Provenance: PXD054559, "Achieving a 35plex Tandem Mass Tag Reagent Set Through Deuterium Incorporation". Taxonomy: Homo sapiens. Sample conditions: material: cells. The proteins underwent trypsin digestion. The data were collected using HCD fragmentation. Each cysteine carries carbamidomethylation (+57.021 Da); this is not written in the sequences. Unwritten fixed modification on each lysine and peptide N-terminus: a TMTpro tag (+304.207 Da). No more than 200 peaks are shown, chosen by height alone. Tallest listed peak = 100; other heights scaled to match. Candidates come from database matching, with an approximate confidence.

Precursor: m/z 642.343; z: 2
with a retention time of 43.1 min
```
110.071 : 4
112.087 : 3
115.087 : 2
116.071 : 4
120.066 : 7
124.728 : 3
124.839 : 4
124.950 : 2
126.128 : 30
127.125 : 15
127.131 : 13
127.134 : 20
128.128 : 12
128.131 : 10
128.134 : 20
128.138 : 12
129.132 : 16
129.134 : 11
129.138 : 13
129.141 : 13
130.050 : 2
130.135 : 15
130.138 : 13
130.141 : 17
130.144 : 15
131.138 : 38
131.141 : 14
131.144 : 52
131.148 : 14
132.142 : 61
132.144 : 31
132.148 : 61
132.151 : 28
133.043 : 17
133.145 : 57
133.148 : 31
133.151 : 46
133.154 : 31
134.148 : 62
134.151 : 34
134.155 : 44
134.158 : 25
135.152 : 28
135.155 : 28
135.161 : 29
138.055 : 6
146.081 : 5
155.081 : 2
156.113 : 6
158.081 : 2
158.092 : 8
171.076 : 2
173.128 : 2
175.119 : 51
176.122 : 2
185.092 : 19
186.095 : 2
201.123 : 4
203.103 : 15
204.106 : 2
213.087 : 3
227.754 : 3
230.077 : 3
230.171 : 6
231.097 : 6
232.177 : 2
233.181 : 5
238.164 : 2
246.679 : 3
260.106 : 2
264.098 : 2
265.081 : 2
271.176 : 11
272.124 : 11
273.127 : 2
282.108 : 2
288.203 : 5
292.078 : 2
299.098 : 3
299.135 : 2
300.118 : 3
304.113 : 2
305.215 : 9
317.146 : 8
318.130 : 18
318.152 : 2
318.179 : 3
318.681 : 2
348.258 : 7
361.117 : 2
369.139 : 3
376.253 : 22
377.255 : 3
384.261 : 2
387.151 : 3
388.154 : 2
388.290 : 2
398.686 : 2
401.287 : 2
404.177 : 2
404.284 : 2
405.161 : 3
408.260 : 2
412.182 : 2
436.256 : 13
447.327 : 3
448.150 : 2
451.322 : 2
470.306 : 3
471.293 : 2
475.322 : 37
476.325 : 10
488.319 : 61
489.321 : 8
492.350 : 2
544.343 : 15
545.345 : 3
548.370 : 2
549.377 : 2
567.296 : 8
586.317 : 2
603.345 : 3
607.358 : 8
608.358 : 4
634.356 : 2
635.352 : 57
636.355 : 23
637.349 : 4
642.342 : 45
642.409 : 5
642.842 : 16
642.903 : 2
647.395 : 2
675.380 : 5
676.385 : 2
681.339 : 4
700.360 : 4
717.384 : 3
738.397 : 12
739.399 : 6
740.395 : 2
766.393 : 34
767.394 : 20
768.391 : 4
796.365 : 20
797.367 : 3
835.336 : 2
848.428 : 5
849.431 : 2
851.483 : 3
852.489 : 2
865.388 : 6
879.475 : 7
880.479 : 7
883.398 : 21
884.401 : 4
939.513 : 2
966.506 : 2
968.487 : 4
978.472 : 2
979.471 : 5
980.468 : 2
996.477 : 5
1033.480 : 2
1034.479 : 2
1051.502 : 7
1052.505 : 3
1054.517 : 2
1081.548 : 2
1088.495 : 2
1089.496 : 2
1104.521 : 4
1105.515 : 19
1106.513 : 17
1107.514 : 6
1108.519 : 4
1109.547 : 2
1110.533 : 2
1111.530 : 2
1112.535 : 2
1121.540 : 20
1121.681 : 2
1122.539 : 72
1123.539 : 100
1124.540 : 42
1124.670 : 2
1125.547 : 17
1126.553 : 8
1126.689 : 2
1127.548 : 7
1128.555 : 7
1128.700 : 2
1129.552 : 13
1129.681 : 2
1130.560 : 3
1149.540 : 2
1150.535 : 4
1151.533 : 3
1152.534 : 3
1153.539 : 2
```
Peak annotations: 175.119 y1 +R, 288.203 y2 +L, 401.287 y3 +I, 488.319 y4 +S, 603.345 y5 +D, 717.384 y6 +N, 848.428 y7 +M, 436.256 b1 +M, 567.296 b2 +M, 681.339 b3 +N, 796.365 b4 +D, 883.398 b5 +S, 996.477 b6 +I, 158.092 y1-NH3, 271.176 y2-NH3, 384.261 y3-NH3, 470.306 y4-H2O, 471.293 y4-NH3, 586.317 y5-NH3, 700.360 y6-NH3, 865.388 b5-H2O, 978.472 b6-H2O, 408.260 a1, 968.487 a6, 642.342 p^2+, 361.117 internal MND, 448.150 internal MNDS, 112.087 imm(R-NH3), 305.215 cleaved tag, 126.128 reporter ion, 127.125 reporter ion, 127.131 reporter ion, 127.134 reporter ion, 128.128 reporter ion, 128.131 reporter ion, 128.134 reporter ion, 128.138 reporter ion, 129.132 reporter ion, 129.134 reporter ion, 129.138 reporter ion, 129.141 reporter ion, 130.135 reporter ion, 130.138 reporter ion, 130.141 reporter ion, 130.144 reporter ion, 131.138 reporter ion, 131.141 reporter ion, 131.144 reporter ion, 131.148 reporter ion, 132.142 reporter ion, 132.144 reporter ion, 132.148 reporter ion, 132.151 reporter ion, 133.145 reporter ion, 133.148 reporter ion, 133.151 reporter ion, 133.154 reporter ion, 134.148 reporter ion, 134.151 reporter ion, 134.155 reporter ion, 134.158 reporter ion, 135.152 reporter ion, 135.155 reporter ion, 135.161 reporter ion, 176.122 y1 M+1, 489.321 y4 M+1, 642.842 p^2+ M+1, 797.367 b4 M+1, 849.431 y7 M+1, 884.401 b5 M+1
Peptide matches: {"MMNDSILR": "99%"}
Chemical formula: C47[13C]7H95N13[15N]2O16S2
Calculated monoisotopic mass: 1282.6698 Da
Explained intensity: 58%
Cleavages seen: 7 of 7
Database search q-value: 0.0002
From protein: Antiviral innate immune response receptor RIG-I (RIGI, O95786)
Residues: 760-767
Precursor neutral mass: 1282.671 Da
Order not fixed by the main ion series: none